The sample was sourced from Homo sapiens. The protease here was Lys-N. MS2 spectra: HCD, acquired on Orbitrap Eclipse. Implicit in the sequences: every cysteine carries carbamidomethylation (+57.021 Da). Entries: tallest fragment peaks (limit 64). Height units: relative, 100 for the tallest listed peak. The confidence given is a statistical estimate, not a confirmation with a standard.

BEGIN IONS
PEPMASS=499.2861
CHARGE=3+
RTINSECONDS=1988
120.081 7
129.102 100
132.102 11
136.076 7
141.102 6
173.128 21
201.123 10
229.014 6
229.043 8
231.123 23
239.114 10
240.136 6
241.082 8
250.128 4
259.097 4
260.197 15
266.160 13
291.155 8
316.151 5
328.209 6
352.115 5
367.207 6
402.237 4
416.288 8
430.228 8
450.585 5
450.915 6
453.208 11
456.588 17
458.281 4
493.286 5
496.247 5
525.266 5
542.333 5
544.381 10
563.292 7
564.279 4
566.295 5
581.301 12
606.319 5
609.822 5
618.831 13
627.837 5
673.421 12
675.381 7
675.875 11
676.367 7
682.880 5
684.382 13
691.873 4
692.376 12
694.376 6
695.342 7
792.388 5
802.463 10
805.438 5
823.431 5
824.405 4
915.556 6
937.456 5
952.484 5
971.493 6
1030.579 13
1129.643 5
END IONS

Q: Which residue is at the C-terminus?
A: Leucine or isoleucine [L/I].

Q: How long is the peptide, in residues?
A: Length: 13 residues.

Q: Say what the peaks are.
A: [(132.102, "y1"), (260.197, "y2"), (416.288, "y4"), (544.381, "y5"), (673.421, "y6"), (802.463, "y7"), (915.556, "y8"), (458.281, "y8^2+"), (1030.579, "y9"), (1129.643, "y10"), (684.382, "y12^2+"), (456.588, "y12^3+"), (266.160, "b2"), (367.207, "b3"), (581.301, "b5"), (291.155, "b5^2+"), (694.376, "b6"), (823.431, "b7"), (952.484, "b8"), (618.831, "b11^2+"), (682.880, "b12^2+"), (328.209, "y6-H2O^2+"), (675.381, "y12-H2O^2+"), (675.875, "y12-NH3^2+"), (563.292, "b5-H2O"), (564.279, "b5-NH3"), (676.367, "b6-H2O"), (609.822, "b11-H2O^2+"), (493.286, "prec-H2O^3+"), (316.151, "int. TVD"), (453.208, "int. HTVD")]

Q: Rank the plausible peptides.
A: KHTVDIEEKGVKL 99%